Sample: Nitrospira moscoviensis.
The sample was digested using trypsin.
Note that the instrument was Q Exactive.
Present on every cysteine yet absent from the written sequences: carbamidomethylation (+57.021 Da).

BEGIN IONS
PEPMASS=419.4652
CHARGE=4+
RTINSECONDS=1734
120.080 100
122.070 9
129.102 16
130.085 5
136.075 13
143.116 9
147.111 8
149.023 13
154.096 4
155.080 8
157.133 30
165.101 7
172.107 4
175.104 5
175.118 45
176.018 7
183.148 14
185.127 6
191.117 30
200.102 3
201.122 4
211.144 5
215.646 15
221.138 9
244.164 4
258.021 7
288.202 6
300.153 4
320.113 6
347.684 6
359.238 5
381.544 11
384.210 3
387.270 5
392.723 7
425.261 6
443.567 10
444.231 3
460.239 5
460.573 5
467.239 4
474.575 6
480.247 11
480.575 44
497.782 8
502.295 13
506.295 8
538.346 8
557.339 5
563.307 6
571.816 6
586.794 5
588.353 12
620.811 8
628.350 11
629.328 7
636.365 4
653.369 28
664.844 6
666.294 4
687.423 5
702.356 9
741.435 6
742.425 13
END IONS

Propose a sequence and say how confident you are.
AFQADMARPQEVRR - confident, 99%

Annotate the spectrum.
imm. F: 120.080
y1: 175.118
a2: 191.117
y3 2+: 215.646
y9 3+: 381.544
y6-NH3 2+: 384.210
y6 2+: 392.723
y11 3+: 443.567
y8-NH3 2+: 497.782
y8 2+: 506.295
y9-NH3 2+: 563.307
y9 2+: 571.816
y10-NH3 2+: 620.811
y10 2+: 629.328
y11 2+: 664.844

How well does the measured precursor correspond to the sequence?
Computed m/z 419.4678, giving -6.1 ppm error.

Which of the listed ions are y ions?
y1, y3, y6, y8, y9, y10 and y11.

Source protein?
Putative oxidoreductase (NITMOv2_0018, A0A0K2G7A5), residues 60 to 73.

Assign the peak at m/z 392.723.
Ion y6 2+ is the peak at m/z 392.723: the last 6 residues (PQEVRR), charge 2+.